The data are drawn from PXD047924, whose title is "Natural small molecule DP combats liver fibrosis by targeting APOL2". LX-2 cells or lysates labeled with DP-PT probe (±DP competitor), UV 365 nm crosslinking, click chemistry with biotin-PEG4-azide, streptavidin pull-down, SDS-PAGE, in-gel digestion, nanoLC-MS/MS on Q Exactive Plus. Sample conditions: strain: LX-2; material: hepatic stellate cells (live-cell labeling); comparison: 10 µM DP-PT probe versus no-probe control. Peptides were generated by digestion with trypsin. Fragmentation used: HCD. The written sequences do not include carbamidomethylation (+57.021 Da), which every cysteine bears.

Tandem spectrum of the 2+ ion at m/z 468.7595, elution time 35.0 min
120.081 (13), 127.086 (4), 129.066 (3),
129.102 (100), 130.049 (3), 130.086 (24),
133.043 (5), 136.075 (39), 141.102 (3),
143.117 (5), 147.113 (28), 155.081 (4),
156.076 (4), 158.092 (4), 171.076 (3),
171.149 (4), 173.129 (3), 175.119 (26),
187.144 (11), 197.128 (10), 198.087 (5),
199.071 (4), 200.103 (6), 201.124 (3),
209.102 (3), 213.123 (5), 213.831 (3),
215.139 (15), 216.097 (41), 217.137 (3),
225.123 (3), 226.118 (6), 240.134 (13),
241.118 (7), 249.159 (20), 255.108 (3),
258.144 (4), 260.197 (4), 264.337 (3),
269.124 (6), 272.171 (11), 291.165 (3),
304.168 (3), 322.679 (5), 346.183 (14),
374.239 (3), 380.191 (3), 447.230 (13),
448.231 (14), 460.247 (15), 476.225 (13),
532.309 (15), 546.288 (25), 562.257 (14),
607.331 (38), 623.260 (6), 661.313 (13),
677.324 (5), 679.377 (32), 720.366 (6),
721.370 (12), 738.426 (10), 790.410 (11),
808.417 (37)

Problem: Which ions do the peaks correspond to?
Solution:
| m/z | ion |
|---|---|
| 147.113 | y1 |
| 260.197 | y2 |
| 374.239 | y3 |
| 532.309 | y5 |
| 679.377 | y6 |
| 808.417 | y7 |
| 258.144 | b2 |
| 677.324 | b6 |
| 790.410 | b7 |
| 129.102 | y1-H2O |
| 130.086 | y1-NH3 |
| 240.134 | b2-H2O |
| 241.118 | b2-NH3 |
| 460.247 | parent-NH3++ |
| 120.081 | Imm-F |

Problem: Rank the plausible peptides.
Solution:
- KEFGTNIK: near certain

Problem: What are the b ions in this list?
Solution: b2, b6 and b7.

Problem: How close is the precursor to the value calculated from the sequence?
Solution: The error is -3.4 ppm, given a calculated m/z of 468.7611.

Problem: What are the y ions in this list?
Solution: y1, y2, y3, y5, y6 and y7.